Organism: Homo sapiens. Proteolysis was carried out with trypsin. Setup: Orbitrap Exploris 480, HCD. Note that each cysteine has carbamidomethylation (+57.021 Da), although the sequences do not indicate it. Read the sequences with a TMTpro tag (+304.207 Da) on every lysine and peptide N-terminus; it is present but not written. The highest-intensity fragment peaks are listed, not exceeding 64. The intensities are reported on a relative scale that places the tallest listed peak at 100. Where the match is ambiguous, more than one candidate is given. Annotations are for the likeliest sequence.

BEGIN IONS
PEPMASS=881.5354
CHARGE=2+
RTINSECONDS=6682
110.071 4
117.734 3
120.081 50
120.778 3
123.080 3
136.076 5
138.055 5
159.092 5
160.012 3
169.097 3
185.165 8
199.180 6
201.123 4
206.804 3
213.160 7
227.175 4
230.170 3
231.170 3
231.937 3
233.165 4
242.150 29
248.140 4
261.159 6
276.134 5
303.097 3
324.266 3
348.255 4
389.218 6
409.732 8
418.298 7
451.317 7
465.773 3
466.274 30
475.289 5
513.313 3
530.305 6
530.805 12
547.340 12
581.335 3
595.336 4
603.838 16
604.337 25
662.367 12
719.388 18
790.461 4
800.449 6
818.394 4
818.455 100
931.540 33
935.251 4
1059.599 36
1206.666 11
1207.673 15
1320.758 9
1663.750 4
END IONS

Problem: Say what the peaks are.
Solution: y2 +LV at 231.170, b1 +I at 418.298, b2 +E at 547.340, b3 +D at 662.367, b4 +G at 719.388, b5 +V at 818.455, b6 +L at 931.540, b7 +Q at 1059.599, b8 +F at 1206.666, y2-H2O at 213.160, b5-H2O at 800.449, a5 at 790.461, LL-CO internal at 199.180, LL internal at 227.175, FL-CO internal at 233.165, LQ internal at 242.150, QF-CO internal at 248.140, FL internal at 261.159, QF internal at 276.134, LQF internal at 389.218, Imm-F at 120.081, b8 M+1 at 1207.673

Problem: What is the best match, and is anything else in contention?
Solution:
* IEDGVLQFLVLLV: 0.99

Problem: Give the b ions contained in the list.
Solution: b1, b2, b3, b4, b5, b6, b7 and b8.

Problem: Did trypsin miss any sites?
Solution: No site was missed.

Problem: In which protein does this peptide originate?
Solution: Collagen alpha-3(VI) chain (COL6A3, P12111), residues 936 to 948.